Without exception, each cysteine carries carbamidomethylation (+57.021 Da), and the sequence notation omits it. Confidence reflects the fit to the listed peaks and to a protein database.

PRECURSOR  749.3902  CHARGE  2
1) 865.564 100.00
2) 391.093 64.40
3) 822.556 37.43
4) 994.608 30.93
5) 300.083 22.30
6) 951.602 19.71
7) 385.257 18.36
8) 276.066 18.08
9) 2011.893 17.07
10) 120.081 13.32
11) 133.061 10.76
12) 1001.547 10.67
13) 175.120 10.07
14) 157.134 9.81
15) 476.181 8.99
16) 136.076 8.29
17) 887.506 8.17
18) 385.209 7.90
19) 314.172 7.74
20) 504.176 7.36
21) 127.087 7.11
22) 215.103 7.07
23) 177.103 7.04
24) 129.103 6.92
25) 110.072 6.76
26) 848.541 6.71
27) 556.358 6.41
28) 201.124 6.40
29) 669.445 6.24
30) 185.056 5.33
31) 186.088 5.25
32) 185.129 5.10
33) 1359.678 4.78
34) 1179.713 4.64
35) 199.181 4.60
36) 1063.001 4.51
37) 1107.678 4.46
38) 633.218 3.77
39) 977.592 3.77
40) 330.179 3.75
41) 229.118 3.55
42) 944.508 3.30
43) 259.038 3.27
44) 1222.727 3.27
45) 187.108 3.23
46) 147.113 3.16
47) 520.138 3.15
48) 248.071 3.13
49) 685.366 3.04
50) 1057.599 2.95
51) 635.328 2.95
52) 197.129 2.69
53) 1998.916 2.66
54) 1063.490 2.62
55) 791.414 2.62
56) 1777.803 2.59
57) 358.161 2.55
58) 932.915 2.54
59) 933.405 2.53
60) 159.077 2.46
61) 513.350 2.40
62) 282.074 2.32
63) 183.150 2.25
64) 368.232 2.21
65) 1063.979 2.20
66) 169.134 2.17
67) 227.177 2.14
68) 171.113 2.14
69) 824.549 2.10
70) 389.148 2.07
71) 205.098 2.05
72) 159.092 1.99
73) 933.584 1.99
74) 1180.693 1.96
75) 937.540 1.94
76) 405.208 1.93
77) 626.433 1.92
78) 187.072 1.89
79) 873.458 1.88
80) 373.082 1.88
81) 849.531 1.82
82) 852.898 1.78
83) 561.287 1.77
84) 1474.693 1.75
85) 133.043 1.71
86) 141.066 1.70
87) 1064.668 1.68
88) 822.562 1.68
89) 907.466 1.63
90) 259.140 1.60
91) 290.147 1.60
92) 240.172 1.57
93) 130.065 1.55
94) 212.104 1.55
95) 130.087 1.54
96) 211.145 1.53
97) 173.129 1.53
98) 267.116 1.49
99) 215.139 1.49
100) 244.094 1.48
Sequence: DCDIEPVLK[Carbamyl]PIR
Assignment confidence: 90%
Close rivals: none
Modifications: carbamylation on K9
Monoisotopic mass: 1496.7657 Da
Intensity explained: 47%
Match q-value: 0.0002
Explained peaks:
865.564	y7
391.093	b3
994.608	y8
385.257	y3
276.066	b2
175.120	y1
476.181	a4
504.176	b4
848.541	y7-NH3
556.358	y4
201.124	internal-DI-CO
669.445	y5
633.218	b5
229.118	internal-DI
1222.727	y10
248.071	a2
197.129	internal-PV
358.161	internal-DIE
183.150	internal-PI-CO
368.232	y3-NH3
169.134	internal-PV-CO
389.148	internal-CDI
373.082	b3-H2O
133.043	immonium C(cam)
211.145	internal-PI

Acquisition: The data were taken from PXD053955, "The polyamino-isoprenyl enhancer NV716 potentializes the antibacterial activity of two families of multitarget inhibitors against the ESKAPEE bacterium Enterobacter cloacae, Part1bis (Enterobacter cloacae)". Sample species: Enterobacter cloacae. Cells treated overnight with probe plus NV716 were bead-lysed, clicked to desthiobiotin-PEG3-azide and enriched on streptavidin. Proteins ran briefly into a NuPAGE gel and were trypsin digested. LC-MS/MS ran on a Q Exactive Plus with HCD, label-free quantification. Sample details: strain: ATCC 23355; material: cell lysate; extract: streptavidin enrichment of click-labelled proteins. The proteins had been digested by trypsin. MS/MS acquired on Q Exactive Plus. Processing: isotope clusters collapsed and converted to charge 1; other peaks left as measured.